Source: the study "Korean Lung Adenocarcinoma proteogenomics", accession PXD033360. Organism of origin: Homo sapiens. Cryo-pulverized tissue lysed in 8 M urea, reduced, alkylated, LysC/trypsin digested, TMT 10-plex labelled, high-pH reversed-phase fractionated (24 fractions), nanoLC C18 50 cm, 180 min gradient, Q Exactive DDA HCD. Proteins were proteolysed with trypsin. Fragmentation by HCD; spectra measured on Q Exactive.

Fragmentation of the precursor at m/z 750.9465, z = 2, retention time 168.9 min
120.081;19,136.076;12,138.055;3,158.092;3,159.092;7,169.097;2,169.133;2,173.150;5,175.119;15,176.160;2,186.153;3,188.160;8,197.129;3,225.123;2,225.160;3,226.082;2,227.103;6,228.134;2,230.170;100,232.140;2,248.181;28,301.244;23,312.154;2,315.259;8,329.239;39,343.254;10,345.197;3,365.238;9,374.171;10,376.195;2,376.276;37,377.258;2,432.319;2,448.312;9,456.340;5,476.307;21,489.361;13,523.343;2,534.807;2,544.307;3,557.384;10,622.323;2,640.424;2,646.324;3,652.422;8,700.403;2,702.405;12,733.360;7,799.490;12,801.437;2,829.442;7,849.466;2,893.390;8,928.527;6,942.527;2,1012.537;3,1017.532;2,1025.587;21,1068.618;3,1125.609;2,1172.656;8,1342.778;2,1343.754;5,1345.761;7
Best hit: [TMT6plex]-VFPEFYLK[TMT6plex] 99%
Calculated mass: 1499.8794 Da | Mass error: -0.6 ppm | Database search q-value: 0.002 | Residues whose order the peaks leave open: none
Labelled peaks: 230.17 is intact tag | 329.24 is b1 | 376.28 is y1 | 301.24 is a1 | 476.31 is b2 | 1025.59 is y6 | 120.08 is Imm-F | 489.36 is y2 | 799.49 is y4 | 136.08 is Imm-Y | 702.41 is b4 | 374.17 is FPE internal | 448.31 is a2 | 652.42 is y3 | 1172.66 is y7 | 928.53 is y5 | 227.10 is PE internal | 1012.54 is b6 | 1125.61 is b7 | 849.47 is b5